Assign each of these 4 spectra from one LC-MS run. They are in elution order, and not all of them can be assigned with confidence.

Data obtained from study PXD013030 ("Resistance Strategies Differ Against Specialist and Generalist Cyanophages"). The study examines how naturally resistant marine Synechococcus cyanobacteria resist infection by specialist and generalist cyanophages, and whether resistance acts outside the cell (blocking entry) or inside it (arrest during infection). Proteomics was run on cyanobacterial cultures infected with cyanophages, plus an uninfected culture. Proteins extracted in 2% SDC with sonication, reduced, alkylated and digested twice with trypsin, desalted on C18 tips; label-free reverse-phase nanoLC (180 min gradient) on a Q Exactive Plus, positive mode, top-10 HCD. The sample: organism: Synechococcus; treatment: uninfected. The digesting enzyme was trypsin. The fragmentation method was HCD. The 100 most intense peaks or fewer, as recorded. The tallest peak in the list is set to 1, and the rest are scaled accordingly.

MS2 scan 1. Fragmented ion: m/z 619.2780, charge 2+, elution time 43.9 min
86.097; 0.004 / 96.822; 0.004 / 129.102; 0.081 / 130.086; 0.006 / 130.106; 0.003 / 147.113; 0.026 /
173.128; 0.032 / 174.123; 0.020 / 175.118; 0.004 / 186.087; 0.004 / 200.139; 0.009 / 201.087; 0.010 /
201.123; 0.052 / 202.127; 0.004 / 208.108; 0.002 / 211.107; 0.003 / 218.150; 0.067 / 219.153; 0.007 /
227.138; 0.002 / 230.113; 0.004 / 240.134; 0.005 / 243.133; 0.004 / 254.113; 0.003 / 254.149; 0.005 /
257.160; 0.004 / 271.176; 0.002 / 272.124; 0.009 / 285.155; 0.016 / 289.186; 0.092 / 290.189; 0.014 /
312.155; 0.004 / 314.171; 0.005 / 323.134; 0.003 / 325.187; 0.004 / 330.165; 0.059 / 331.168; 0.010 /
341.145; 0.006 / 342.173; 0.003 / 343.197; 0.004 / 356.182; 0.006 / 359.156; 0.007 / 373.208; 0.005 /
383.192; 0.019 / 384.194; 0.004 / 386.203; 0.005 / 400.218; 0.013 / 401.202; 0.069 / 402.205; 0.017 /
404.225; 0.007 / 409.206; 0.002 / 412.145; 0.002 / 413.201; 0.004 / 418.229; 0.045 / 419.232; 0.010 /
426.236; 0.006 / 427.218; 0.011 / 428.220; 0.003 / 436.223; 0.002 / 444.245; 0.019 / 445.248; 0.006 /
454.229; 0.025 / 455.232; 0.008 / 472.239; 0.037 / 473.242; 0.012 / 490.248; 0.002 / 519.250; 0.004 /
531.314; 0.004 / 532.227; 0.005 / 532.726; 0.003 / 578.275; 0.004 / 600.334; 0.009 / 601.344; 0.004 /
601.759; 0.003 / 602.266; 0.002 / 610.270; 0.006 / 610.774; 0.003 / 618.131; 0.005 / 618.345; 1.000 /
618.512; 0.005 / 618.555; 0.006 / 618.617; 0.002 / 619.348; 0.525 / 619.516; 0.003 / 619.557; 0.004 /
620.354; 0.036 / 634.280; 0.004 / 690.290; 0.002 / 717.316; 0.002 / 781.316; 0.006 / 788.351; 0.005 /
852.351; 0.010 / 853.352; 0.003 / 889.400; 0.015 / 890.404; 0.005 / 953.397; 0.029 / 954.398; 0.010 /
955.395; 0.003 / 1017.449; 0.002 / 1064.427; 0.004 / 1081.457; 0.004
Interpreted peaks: 175.12: y1 +R; 404.23: y4 +GAT; 519.25: y5 +D; 634.28: y6 +D; 781.32: y7 +M[+15.9949]; 852.35: y8 +A; 953.40: y9 +T; 1081.46: y10 +Q; 285.16: b2 +[+57.0215]-VQ; 386.20: b3 +T; 717.32: y7-CH4SO; 788.35: y8-CH4SO; 889.40: y9-CH4SO; 1064.43: y10-NH3; 532.23: y10-H2O 2+; 129.10: a1; 257.16: a2; 610.27: parent-H2O 2+; 130.11: a1 iso1; 532.73: y10-H2O 2+ iso1; 610.77: parent-H2O 2+ iso1; 853.35: y8 iso1; 890.40: y9-CH4SO iso1; 954.40: y9 iso1; 955.40: y9 iso2
Sequences that fit:
- [+57.0215]-VQTAM[+15.9949]DDGATR, probability 75%

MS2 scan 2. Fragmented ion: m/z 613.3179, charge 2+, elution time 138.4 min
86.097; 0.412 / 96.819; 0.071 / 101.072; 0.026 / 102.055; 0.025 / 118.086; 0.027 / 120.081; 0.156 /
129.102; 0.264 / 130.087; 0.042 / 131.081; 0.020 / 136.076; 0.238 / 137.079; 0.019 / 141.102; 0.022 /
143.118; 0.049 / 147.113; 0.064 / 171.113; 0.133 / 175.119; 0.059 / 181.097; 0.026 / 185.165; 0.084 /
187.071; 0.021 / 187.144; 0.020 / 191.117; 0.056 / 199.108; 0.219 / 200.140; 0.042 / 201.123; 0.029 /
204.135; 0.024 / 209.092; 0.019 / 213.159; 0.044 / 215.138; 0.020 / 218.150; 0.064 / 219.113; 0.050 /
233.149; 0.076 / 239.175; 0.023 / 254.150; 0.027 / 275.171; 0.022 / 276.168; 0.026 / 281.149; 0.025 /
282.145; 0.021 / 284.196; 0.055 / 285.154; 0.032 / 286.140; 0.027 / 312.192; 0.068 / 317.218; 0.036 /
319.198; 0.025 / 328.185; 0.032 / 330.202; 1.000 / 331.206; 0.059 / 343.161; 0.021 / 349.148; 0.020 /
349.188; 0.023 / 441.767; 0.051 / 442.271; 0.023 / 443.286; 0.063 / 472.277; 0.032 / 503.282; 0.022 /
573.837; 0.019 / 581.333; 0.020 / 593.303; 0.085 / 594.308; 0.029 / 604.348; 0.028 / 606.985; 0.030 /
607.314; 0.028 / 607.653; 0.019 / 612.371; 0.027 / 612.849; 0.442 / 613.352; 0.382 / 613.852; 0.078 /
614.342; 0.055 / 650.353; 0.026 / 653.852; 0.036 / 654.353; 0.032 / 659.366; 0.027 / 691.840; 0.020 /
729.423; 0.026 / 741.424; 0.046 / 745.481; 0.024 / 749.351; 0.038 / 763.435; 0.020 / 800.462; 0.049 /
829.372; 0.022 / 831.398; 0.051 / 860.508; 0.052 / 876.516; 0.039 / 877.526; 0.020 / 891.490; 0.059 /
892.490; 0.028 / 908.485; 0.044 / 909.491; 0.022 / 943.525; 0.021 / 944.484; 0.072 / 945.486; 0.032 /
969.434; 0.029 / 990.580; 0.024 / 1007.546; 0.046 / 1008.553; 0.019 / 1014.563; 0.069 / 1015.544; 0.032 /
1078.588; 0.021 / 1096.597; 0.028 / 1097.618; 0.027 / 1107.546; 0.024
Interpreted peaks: none made
Sequences that fit: unidentified

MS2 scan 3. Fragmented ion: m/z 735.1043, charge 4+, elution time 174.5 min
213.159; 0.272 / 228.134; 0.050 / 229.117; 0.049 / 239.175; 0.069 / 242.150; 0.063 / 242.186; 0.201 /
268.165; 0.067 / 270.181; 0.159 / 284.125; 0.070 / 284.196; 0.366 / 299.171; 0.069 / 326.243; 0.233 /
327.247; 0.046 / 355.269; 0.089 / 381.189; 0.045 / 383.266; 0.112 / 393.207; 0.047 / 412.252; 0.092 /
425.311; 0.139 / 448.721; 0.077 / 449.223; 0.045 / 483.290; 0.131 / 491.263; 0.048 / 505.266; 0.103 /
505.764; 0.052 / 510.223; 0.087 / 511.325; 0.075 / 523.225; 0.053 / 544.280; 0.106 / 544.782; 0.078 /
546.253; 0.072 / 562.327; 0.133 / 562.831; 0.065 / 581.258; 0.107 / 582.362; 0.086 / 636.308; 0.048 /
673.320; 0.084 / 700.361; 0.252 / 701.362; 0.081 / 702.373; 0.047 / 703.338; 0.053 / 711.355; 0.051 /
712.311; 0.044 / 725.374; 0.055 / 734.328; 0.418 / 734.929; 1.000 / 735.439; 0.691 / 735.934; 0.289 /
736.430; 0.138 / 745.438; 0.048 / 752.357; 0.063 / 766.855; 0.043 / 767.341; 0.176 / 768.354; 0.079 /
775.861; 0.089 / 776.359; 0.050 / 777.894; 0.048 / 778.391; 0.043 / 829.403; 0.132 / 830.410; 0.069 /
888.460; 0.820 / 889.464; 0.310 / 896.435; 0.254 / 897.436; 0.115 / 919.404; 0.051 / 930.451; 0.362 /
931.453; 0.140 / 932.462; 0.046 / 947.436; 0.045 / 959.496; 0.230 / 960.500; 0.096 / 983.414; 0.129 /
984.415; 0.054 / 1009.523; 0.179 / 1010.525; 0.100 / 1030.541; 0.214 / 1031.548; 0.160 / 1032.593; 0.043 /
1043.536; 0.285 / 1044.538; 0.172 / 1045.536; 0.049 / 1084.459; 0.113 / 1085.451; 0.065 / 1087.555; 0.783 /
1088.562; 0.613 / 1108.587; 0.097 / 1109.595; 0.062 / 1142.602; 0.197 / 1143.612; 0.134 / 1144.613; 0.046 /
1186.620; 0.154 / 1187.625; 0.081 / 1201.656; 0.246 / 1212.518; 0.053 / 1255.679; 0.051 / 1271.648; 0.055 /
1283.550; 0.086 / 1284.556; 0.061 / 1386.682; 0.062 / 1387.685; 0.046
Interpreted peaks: 510.22: y4; 581.26: y5 +A; 767.34: y6 +W; 983.41: y8 +SE; 1084.46: y9 +T; 1212.52: y10 +Q; 1283.55: y11 +A; 775.86: y14 2+ +PAV; 242.15: b3 +ALG; 299.17: b4 +G; 711.36: b7 +HFQ; 896.44: b9 +GQ; 448.72: b9 2+; 1009.52: b10 +L; 505.27: b10 2+; 1108.59: b11 +V; 1271.65: b12 +Y; 1386.68: b13 +D; 777.89: b15 2+ +PA; 703.34: y6-CH4SO; 766.86: y14-H2O 2+; 228.13: internal LGG; 268.17: internal PAV; 284.13: internal DPA; 449.22: b9 2+ iso1; 505.76: b10 2+ iso1; 776.36: y14 2+ iso1; 778.39: b15 2+ iso1; 897.44: b9 iso1; 984.42: y8 iso1; 1010.53: b10 iso1; 1109.60: b11 iso1; 1284.56: y11 iso1; 1387.69: b13 iso1
Sequences that fit:
- ALGGHFQGQLVYDPAVAQTSEWADM[+15.9949]TK as its M+1 isotope, probability 99%
Molecular formula: C130H194N34O42S
Bond coverage: 16 of 26
Residues whose order the peaks leave open: A1-G3, H5-Q7, G8-Q9, P14-A15, S20-E21, D24-K27

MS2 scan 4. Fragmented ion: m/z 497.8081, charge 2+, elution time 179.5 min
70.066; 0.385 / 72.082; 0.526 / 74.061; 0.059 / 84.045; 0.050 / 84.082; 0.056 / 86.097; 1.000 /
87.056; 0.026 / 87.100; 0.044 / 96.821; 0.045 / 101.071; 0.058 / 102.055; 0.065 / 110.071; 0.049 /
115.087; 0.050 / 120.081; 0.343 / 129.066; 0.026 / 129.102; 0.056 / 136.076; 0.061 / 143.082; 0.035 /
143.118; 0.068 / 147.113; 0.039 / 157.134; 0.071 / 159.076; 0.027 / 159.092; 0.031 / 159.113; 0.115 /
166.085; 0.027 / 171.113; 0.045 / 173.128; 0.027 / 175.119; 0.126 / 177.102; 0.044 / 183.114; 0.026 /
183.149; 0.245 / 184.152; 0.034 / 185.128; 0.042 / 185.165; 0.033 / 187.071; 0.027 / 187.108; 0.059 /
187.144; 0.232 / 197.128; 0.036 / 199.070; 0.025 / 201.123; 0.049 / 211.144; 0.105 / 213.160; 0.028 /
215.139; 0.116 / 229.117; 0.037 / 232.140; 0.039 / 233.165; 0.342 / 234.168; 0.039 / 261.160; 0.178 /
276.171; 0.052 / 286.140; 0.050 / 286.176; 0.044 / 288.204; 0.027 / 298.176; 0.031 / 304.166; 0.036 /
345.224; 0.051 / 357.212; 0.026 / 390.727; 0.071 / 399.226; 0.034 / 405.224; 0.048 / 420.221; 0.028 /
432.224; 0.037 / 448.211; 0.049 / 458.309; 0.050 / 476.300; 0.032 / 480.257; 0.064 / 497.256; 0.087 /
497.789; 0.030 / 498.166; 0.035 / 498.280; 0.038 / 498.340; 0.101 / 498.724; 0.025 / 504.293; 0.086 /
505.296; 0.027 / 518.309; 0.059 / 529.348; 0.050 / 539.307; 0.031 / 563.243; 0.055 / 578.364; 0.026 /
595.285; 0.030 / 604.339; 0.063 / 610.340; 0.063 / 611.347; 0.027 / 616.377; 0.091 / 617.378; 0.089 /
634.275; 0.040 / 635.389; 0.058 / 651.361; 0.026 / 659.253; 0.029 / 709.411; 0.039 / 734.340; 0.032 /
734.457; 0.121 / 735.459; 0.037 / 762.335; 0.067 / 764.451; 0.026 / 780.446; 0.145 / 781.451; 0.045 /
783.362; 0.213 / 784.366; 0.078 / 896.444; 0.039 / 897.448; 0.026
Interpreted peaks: 578.36: y5; 635.39: y6 +G; 734.46: y7 +V; 261.16: b2 +LF; 651.36: b6; 764.45: b7 +L; 213.16: y2-H2O; 233.17: a2; 304.17: internal FVG; 405.22: internal GPHL; 70.07: immonium P; 72.08: immonium V; 86.10: immonium L/I; 110.07: immonium H; 120.08: immonium F; 87.10: immonium L/I iso1; 234.17: a2 iso1; 735.46: y7 iso1
Sequences that fit:
- LFVGPHLLV, probability 90%
Molecular formula: C50H79N11O10
Bond coverage: 5 of 8
Residues whose order the peaks leave open: L1-F2, P5-H6, L8-V9